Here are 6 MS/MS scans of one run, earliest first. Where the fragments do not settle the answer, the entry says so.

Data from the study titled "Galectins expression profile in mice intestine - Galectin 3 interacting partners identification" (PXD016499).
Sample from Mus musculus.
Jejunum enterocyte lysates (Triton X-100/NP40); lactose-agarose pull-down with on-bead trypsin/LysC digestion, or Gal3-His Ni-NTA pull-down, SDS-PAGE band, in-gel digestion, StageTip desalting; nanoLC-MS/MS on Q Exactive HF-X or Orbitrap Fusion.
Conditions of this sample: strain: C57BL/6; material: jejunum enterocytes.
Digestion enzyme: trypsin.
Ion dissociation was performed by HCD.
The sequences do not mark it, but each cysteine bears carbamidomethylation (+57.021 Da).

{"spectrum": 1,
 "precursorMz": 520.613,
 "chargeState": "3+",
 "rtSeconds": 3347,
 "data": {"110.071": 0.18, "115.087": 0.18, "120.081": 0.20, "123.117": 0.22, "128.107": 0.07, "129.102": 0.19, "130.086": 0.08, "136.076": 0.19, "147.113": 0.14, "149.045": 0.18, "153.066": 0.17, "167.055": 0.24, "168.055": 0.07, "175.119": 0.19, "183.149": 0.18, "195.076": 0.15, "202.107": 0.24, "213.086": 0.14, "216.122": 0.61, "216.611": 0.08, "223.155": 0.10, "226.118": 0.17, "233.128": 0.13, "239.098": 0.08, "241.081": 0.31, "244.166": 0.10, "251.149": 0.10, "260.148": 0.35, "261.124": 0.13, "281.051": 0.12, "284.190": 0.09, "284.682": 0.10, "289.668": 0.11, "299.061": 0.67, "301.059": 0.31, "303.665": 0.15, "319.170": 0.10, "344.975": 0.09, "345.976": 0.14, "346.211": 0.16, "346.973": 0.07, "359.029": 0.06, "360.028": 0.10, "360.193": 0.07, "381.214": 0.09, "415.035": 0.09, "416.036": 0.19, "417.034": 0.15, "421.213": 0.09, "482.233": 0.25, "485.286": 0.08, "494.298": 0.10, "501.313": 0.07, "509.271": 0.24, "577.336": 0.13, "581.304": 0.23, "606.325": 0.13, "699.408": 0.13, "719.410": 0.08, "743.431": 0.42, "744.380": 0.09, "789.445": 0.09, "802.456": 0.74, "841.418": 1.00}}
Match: [+26.0157]-EKPQPIPYVYGSR
Est. probability: 0.85
PTMs: an acetaldehyde adduct on the N-terminus; Bond coverage: 9 of 12; Protein: Glucose-6-phosphate 1-dehydrogenase X (G6pdx, Q00612)
Annotated peaks: 841.418 y7 | 482.233 y4 | 509.271 b4 | 581.304 y5 | 136.076 Imm-Y | 175.119 y1 | 303.665 b5²⁺ | 606.325 b5 | 319.170 y3 | 744.380 y6 | 381.214 b3 | 421.213 y7²⁺ | 719.410 b6 | 360.193 int PYV

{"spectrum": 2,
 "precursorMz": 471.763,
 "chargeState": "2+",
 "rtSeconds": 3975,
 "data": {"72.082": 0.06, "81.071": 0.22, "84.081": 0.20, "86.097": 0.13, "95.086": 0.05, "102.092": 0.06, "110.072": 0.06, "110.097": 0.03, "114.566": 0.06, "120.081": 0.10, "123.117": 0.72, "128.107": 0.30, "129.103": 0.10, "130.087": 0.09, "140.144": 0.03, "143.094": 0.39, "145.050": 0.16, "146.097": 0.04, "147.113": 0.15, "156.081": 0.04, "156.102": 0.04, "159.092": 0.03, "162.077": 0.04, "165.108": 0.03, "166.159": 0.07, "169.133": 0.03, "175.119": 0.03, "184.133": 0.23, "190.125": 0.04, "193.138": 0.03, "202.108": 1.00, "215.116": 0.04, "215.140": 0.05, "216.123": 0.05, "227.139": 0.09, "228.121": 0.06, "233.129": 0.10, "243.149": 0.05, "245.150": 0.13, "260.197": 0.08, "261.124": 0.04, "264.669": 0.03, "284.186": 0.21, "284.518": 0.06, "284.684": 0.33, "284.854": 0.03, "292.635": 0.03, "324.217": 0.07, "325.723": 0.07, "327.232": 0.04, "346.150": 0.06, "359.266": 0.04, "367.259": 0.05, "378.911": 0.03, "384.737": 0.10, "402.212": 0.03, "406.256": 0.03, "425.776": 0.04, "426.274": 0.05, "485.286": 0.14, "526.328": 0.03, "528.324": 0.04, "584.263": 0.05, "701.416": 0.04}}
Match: [+26.0157]-FSWHVIK
Est. probability: 0.35
Annotated peaks: 84.081 Imm-K-NH3 | 147.113 y1 | 86.097 Imm-L/I | 233.129 a2 | 129.103 y1-H2O | 120.081 Imm-F | 130.087 y1-NH3 | 260.197 y2 | 72.082 Imm-V | 110.072 Imm-H | 584.263 b4 | 146.097 a1 | 261.124 b2 | 359.266 y3 | 159.092 Imm-W | 292.635 b4²⁺

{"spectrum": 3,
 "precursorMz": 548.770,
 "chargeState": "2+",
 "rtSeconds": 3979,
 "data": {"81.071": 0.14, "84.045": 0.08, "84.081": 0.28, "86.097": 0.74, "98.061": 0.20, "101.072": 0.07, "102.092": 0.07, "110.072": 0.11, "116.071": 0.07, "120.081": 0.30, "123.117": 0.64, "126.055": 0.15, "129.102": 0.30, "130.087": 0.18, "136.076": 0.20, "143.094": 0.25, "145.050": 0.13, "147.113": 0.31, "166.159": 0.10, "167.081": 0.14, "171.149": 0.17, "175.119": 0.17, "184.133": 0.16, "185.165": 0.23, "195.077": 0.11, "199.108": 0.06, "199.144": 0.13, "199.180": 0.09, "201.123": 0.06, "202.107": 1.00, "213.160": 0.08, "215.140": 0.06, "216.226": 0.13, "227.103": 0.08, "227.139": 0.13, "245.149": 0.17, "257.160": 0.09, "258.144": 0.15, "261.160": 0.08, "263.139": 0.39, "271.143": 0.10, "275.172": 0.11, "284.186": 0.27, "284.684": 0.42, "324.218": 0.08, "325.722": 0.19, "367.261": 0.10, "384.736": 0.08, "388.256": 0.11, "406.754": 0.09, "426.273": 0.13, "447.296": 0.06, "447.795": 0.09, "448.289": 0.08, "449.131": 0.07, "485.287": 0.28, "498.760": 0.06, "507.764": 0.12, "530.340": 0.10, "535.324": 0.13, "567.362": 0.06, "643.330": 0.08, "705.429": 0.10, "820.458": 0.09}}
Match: [+42.0106]-M[+15.9949]SDGLFLQK
Est. probability: 0.75
Annotated peaks: 86.097 Imm-L/I | 147.113 y1 | 129.102 y1-H2O | 120.081 Imm-F | 84.081 Imm-K-NH3 | 130.087 y1-NH3 | 258.144 y2-NH3 | 535.324 y4 | 275.172 y2 | 388.256 y3 | 705.429 y6 | 820.458 y7 | 257.160 y2-H2O | 84.045 Imm-Q-NH3 | 101.072 Imm-Q | 449.131 b4

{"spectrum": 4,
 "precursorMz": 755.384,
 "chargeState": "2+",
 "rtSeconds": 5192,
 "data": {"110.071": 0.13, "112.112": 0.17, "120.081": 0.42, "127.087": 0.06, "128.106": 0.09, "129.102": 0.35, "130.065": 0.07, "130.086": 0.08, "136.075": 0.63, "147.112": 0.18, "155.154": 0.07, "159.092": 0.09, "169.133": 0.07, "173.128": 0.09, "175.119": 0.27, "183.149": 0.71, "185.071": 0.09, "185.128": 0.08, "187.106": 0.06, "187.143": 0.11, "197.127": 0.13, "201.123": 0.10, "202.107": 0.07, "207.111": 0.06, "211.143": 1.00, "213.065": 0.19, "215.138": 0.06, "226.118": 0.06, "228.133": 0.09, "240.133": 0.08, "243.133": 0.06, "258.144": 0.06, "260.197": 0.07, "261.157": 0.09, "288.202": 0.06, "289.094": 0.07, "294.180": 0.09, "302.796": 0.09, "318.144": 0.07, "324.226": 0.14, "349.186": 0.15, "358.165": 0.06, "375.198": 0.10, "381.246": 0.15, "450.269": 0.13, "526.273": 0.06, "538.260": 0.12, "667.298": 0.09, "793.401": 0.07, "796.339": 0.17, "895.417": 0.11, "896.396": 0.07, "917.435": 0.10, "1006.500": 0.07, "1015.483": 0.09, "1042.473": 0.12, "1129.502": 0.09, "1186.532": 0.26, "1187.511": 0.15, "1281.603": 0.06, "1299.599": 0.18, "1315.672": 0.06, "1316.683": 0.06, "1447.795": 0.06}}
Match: [+26.0157]-LALGSFVEEYNNK
Est. probability: 0.85
PTMs: an acetaldehyde adduct on the N-terminus; Bond coverage: 11 of 12; Protein: DDB1- and CUL4-associated factor 7 (Dcaf7, P61963)
Annotated peaks: 211.143 b2 | 183.149 a2 | 136.075 Imm-Y | 120.081 Imm-F | 129.102 y1-H2O | 1186.532 y10 | 147.112 y1 | 1299.599 y11 | 796.339 y6 | 112.112 a1 | 381.246 b4 | 324.226 b3 | 450.269 b5-H2O | 538.260 y4 | 1042.473 y8 | 895.417 y7 | 375.198 y3 | 1129.502 y9 | 261.157 y2 | 667.298 y5 | 240.133 int LGS-H2O | 185.128 int AL | 130.086 y1-NH3 | 258.144 int LGS | 1281.603 y11-H2O | 358.165 y3-NH3

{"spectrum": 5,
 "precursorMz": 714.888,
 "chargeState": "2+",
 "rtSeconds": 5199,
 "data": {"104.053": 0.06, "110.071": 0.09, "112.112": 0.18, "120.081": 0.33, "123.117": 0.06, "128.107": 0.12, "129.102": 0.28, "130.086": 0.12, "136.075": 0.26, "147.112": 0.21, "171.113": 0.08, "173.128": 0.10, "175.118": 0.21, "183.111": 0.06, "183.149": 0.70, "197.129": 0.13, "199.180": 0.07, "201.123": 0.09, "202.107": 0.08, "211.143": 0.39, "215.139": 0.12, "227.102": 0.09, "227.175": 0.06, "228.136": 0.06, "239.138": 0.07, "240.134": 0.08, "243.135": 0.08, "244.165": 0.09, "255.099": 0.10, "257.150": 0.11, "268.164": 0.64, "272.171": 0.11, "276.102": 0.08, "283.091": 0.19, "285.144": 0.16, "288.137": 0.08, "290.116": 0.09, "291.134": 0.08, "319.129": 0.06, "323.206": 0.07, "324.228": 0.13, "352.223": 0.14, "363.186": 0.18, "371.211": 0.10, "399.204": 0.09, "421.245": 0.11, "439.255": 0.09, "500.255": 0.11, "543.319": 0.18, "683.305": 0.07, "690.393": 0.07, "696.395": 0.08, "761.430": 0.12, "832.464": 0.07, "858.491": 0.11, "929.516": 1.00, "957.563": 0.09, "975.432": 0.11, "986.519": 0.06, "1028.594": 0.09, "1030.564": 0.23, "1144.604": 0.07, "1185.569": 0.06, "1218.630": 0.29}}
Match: [+26.0157]-ALGMTPAAFSALPR
Est. probability: 0.85
PTMs: an acetaldehyde adduct on the N-terminus; Bond coverage: 10 of 13; Protein: Villin-1 (Vil1, Q62468)
Annotated peaks: 929.516 y9 | 183.149 a2 | 268.164 b3 | 211.143 b2 | 120.081 Imm-F | 1218.630 y12 | 1030.564 y10 | 175.118 y1 | 543.319 y5 | 761.430 y7 | 500.255 b5 | 272.171 y2 | 371.211 a4 | 290.116 int GMT | 399.204 b4 | 240.134 int PAA | 171.113 int LG | 832.464 y8 | 690.393 y6 | 104.053 Imm-M

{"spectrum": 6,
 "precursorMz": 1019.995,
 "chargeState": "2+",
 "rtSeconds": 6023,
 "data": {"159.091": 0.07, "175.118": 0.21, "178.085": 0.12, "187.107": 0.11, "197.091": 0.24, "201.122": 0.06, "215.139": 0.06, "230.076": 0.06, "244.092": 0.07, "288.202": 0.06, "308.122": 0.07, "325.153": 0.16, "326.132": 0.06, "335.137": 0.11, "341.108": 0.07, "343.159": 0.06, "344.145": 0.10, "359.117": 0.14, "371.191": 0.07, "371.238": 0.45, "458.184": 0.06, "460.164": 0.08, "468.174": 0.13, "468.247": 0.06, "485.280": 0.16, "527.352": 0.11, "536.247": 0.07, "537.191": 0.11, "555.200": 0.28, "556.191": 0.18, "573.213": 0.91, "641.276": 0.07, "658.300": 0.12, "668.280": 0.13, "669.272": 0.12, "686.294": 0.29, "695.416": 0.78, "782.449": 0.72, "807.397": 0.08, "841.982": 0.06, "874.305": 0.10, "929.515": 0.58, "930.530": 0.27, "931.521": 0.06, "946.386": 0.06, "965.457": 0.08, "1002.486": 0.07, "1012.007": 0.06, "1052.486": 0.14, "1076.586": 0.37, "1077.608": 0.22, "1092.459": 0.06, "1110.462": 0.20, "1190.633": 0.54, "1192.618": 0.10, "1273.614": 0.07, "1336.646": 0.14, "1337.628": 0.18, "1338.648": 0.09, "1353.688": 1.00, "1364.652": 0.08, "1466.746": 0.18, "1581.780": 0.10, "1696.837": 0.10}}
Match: [+42.0106]-ATENDIYNFFSPLNPVR
Est. probability: 0.30
Annotated peaks: 1353.688 y11 | 573.213 b5 | 695.416 y6 | 782.449 y7 | 929.515 y8 | 1190.633 y10 | 371.238 y3 | 1076.586 y9 | 686.294 b6 | 555.200 b5-H2O | 197.091 b2-H2O | 175.118 y1 | 1110.462 b9 | 556.191 b5-NH3 | 485.280 y4 | 359.117 int END | 668.280 b6-H2O | 658.300 a6 | 669.272 b6-NH3 | 187.107 a2 | 344.145 b3 | 460.164 int TEND | 341.108 int END-H2O | 244.092 int EN | 343.159 int NDI | 1092.459 b9-H2O | 458.184 b4 | 230.076 int ND | 326.132 b3-H2O